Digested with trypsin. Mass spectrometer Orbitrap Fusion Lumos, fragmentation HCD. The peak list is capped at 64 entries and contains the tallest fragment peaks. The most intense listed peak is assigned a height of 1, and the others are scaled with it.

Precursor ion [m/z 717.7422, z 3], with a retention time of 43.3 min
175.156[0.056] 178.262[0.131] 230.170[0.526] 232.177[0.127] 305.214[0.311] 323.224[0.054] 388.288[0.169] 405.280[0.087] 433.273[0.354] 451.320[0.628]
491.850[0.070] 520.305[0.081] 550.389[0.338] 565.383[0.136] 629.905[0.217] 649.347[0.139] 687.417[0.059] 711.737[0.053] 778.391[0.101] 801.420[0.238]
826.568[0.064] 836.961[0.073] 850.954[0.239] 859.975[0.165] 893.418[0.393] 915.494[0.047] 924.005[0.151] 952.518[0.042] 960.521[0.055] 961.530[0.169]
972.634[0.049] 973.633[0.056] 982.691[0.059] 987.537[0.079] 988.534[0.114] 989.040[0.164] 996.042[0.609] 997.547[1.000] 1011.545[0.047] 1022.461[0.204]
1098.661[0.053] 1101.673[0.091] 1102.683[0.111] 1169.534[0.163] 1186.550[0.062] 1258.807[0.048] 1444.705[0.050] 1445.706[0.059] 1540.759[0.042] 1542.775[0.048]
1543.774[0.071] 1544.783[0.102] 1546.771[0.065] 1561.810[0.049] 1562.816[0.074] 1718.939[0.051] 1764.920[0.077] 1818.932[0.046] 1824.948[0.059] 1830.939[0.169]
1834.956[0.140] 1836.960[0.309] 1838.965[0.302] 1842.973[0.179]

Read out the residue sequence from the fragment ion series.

The precursor at m/z 717.7422, charge 3+, has a neutral mass of 2150.205 Da.

Starting from water plus a proton (19.018), the y series reads from the C-terminus:
y1 451.320: +432.302 = K(+304.21)
y2 550.389: +99.069 = V
y3 982.691: +432.302 = K(+304.21)
y5 1258.807: +276.116 = a gap (could be E + F, in either order)
y 1718.939: +460.132 = residues not identified by this step
Gap between the last y ion and the whole peptide (MH+): 432.27 = Q with the terminal +304.21

Stepping through the b ions from the N-terminus, beginning from a proton (1.007):
b1 433.273: +432.266 = Q with the terminal +304.21
b2 520.305: +87.032 = S
b3 649.347: +129.042 = E
b4 778.391: +129.044 = E
b5 893.418: +115.027 = D
b6 1022.461: +129.043 = E
b7 1169.534: +147.073 = F
Last b -> MH+ - H2O (whole peptide): 963.67 = residues not identified by this step

Peptide match [TMTpro]-QSEEDEFK[TMTpro]VK[TMTpro]; calc. mass 2150.204 Da.

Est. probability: 99%
Interpreted peaks:
whole tag	305.214
a(1)	405.280
b(1)	433.273
y(1)	451.320
y(3) 2+	491.850
b(2)	520.305
y(2)	550.389
y(4) 2+	565.383
y(5) 2+	629.905
b(3)	649.347
y(6) 2+	687.417
p-H2O 3+	711.737
b(4)	778.391
b(8) 2+	801.420
b(9) 2+	850.954
y(9) 2+	859.975
b(5)	893.418
y(3)	982.691
b(6)	1022.461
b(7)	1169.534
y(5)	1258.807
y(9)	1718.939